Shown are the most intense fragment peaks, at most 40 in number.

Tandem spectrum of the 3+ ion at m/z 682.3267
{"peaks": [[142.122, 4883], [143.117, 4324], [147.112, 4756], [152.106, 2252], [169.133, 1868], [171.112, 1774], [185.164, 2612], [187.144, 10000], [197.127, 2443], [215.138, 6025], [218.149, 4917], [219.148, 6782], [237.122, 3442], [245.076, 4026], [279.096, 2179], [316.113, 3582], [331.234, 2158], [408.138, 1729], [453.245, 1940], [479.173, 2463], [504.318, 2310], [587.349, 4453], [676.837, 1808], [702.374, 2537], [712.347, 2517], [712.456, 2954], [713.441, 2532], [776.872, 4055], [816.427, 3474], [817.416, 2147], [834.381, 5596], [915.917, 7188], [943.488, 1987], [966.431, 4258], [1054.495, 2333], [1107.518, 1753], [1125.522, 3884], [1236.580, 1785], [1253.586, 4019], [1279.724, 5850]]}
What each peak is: no assignments
Assignment: unidentified
Neutral mass: 2043.958 Da

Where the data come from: The sample derives from Homo sapiens. The digest was prepared with trypsin. The spectra come from Q Exactive HF, and fragmentation was by HCD.